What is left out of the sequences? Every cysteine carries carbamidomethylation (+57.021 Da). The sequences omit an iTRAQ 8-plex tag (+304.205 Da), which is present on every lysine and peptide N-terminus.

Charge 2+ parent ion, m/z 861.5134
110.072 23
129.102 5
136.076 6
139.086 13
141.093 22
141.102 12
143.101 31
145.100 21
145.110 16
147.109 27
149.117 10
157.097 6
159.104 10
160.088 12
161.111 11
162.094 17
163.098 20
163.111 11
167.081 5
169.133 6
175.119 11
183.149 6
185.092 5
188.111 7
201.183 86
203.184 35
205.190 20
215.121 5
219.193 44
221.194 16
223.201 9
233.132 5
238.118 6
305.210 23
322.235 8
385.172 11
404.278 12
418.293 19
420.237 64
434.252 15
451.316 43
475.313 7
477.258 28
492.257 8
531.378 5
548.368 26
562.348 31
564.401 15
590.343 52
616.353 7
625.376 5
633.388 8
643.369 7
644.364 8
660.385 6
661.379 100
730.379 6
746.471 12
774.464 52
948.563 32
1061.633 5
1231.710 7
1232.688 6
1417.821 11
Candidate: DGLALPSAELK [near certain]
Elemental formula: C63[13C]14H132N18[15N]2O23
Intensity explained: 40%
Bonds covered: 7 of 10
Organism: Homo sapiens
Order taken from the database: P6-E9
Fragment matches: 451.32 (y1); 564.40 (y2); 948.56 (y6); 420.24 (b1); 477.26 (b2); 590.34 (b3); 661.38 (b4); 774.46 (b5); 746.47 (y4-H2O); 643.37 (b4-H2O); 562.35 (a3); 633.39 (a4); 385.17 (internal PSAE); 305.21 (whole tag)

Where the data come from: The sample was taken from Homo sapiens. The sample: material: uterosacral ligament connective tissue. The sample was digested using trypsin. Instrument = Q Exactive.